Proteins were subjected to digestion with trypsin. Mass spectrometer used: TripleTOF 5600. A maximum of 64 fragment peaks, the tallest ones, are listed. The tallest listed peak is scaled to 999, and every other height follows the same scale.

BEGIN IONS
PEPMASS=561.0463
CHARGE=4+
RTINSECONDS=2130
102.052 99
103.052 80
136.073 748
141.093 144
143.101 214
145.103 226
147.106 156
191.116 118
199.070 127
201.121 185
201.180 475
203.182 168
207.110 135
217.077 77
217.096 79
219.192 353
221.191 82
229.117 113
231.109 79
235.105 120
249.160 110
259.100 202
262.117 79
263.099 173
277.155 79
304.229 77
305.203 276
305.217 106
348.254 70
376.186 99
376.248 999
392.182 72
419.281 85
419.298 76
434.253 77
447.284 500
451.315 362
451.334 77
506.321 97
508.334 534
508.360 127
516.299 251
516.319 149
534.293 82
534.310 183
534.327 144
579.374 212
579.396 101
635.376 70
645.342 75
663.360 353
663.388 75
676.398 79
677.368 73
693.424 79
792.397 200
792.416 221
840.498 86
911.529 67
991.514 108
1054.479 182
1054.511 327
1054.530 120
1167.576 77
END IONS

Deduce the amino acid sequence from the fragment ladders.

The neutral mass of the precursor (m/z 561.0463, 4+) is 2240.156 Da.

y series | from C-terminus | start H2O + H+ (19.018):
y1 451.315: +432.297 = K(+304.21)
y2 508.334: +57.019 = G
y3 579.374: +71.040 = A
y4 693.424: +114.050 = N
y5 840.498: +147.074 = F
y6 911.529: +71.031 = A
End of the y ladder to MH+: 1329.63 = unidentified residues

b ladder, starting at 1.007 for a proton, read from the N-terminus:
b1 376.248: +375.241 = A with the terminal +304.21
b2 447.284: +71.036 = A
b3 534.327: +87.043 = S
b4 663.360: +129.033 = E
b5 792.397: +129.037 = E
b7 1054.511: +262.114 = possibly D + F, or V + Y (order not shown)
b8 1167.576: +113.065 = L/I

Given the precursor mass, the b ion at 1167.576 and the y ion at 911.529 break bonds that are 163.07 apart: Y

So far the sequence reads [iTRAQ8plex]-AASEE[gap 262.114]LYAFNAGK[iTRAQ8plex], with masses in place of the unread parts. I and L are not distinguished.

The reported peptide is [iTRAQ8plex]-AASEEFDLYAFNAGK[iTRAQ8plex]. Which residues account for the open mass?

262.114: FD, 262.095 by calculation
Whole peptide: calculated 2240.157 Da, measured 2240.156.

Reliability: 99%
Fragment ions:
  136.073 Y immonium
  201.121 internal DL-CO
  207.110 internal YA-CO
  229.117 internal DL
  235.105 internal YA
  249.160 internal LY-CO
  262.117 internal FN
  263.099 internal FD
  277.155 internal LY
  348.254 a1
  376.186 internal FDL
  376.248 b1
  392.182 internal DLY
  419.298 a2
  447.284 b2
  451.315 y1
  506.321 a3
  508.334 y2
  516.299 b3-H2O
  534.327 b3
  579.374 y3
  645.342 b4-H2O
  663.360 b4
  676.398 y4-NH3
  693.424 y4
  792.397 b5
  840.498 y5
  911.529 y6
  1054.511 b7
  1167.576 b8